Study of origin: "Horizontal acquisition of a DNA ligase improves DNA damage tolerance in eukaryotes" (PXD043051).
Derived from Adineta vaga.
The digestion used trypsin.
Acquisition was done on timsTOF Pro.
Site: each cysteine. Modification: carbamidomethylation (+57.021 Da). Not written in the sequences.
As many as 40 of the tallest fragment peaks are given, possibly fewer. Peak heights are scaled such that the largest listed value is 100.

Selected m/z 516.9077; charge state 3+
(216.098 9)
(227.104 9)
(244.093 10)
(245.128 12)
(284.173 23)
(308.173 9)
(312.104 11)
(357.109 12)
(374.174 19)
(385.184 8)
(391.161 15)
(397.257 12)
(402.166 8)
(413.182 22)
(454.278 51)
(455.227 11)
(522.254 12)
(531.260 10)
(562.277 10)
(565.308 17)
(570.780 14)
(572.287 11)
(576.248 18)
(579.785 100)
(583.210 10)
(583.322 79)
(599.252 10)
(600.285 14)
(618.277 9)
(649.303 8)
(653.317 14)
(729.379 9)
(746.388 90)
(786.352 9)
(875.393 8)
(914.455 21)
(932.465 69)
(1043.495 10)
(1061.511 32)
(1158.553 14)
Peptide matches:
1. NEFPEWYEGLHK (0.99)
Mods: none
Mass error: -2.1 ppm
Intensity explained: 84%
Backbone bonds with an ion: 9 of 11
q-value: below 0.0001
Ion assignments: {"a2+": 216.10, "PE internal": 227.10, "b2+": 244.09, "FP internal": 245.13, "y2+": 284.17, "GLH internal": 308.17, "EFP internal": 374.17, "b3+": 391.16, "y3+": 397.26, "PEW internal": 413.18, "y4+": 454.28, "y8-H2O++": 522.25, "y8++": 531.26, "y5-H2O+": 565.31, "y9-H2O++": 570.78, "PEWY internal": 576.25, "y9++": 579.79, "y5+": 583.32, "b5-H2O+": 599.25, "y10++": 653.32, "y6+": 746.39, "y7-H2O+": 914.46, "y7+": 932.47, "y8-H2O+": 1043.50, "y8+": 1061.51, "y9+": 1158.55}